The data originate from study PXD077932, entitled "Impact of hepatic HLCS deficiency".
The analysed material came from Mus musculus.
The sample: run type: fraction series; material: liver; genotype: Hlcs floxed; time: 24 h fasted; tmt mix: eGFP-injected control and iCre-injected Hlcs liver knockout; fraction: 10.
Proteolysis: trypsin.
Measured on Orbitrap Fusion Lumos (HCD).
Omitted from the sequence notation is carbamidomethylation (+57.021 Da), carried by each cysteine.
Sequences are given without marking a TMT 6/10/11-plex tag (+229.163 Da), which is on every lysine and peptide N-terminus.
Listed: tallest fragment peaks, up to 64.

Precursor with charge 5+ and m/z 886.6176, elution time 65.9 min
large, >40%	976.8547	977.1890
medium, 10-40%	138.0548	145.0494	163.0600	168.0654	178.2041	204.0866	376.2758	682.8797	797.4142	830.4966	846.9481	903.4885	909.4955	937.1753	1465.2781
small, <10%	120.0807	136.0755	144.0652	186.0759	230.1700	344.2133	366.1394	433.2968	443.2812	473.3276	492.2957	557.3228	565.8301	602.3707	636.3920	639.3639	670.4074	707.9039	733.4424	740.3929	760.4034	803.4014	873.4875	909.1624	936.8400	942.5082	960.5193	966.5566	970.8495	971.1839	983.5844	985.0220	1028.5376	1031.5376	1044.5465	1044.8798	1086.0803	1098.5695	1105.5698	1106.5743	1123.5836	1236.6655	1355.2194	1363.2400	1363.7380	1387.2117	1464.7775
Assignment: unassigned
Precursor neutral mass: 4428.052 Da